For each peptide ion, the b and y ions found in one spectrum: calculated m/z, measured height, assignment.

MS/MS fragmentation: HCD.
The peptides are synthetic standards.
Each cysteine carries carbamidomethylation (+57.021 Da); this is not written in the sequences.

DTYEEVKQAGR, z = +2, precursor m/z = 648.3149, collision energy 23
175.119 8 y(1)
217.082 16 b(2)
232.140 11 y(2)
303.178 26 y(3)
380.145 11 b(3)
431.236 53 y(4)
458.746 23 y(8)^2+
509.188 20 b(4)
540.278 82 y(9)^2+
559.331 50 y(5)
590.801 100 y(10)^2+
638.230 37 b(5)
658.399 43 y(6)
737.299 31 b(6)
787.442 56 y(7)
916.485 34 y(8)
993.452 10 b(8)
1079.548 20 y(9)

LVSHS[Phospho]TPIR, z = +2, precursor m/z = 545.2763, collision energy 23
175.119 9 y(1)
213.160 13 b(2)
288.203 2 y(2)
300.192 3 b(3)
385.256 9 y(3)
395.684 13 y(6)^2+
437.251 6 b(4)
439.200 100 y(7)^2+
486.303 8 y(4)
488.734 20 y(8)^2+
604.249 3 b(5)
653.302 10 y(5)
705.297 4 b(6)
790.361 5 y(6)
877.393 31 y(7)
915.434 4 b(8)

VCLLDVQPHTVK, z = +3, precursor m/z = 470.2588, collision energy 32
147.113 12 y(1)
246.181 4 y(2)
260.106 51 b(2)
291.174 7 y(5)^2+
347.229 16 y(3)
373.190 12 b(3)
404.737 3 y(7)^2+
462.251 7 y(8)^2+
484.288 12 y(4)
486.274 3 b(4)
518.793 11 y(9)^2+
575.335 4 y(10)^2+
581.341 100 y(5)
601.301 15 b(5)
655.350 3 y(11)^2+
700.370 1 b(6)
709.399 9 y(6)
808.468 17 y(7)
923.495 45 y(8)
925.481 4 b(8)
1036.579 24 y(9)

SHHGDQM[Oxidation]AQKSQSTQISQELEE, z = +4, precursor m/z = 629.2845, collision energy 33
148.060 100 y(1)
225.098 37 b(2)
267.606 2 b(5)^2+
277.103 20 y(2)
331.636 8 b(6)^2+
362.157 17 b(3)
390.187 4 y(3)
405.153 19 b(7)^2+
419.179 1 b(4)
440.672 13 b(8)^2+
451.198 2 b(12)^3+
480.209 2 b(13)^3+
504.701 8 b(9)^2+
513.892 9 b(14)^3+
519.230 2 y(4)
534.206 14 b(5)
556.578 16 b(15)^3+
568.749 3 b(10)^2+
594.273 6 b(16)^3+
612.265 6 b(11)^2+
623.283 10 b(17)^3+
662.264 10 b(6)
676.294 12 b(12)^2+
708.984 9 b(19)^3+
719.810 11 b(13)^2+
770.334 16 b(14)^2+
809.299 8 b(7)
834.363 58 b(15)^2+
880.337 8 b(8)
890.905 17 b(16)^2+
934.421 8 b(17)^2+
998.451 4 b(18)^2+
1008.395 17 b(9)
1062.972 8 b(19)^2+
1136.490 3 b(10)

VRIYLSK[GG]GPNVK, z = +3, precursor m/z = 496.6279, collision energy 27
147.113 17 y(1)
229.142 3 y(4)^2+
246.181 4 y(2)
256.177 3 b(2)
366.724 4 b(6)^2+
369.261 6 b(3)
378.722 13 y(6)^2+
422.238 18 y(7)^2+
457.277 25 y(4)
478.780 10 y(8)^2+
487.793 10 b(7)^2+
514.298 100 y(5)
532.324 37 b(4)
645.408 51 b(5)
671.385 6 b(11)^2+
694.904 4 y(11)^2+
732.440 34 b(6)
756.436 17 y(6)
843.468 26 y(7)

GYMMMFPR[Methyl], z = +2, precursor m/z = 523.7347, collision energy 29
189.135 5 y(1)
221.092 34 b(2)
286.187 16 y(2)
348.172 2 y(5)^2+
352.133 28 b(3)
433.256 31 y(3)
564.296 89 y(4)
695.337 100 y(5)
826.377 65 y(6)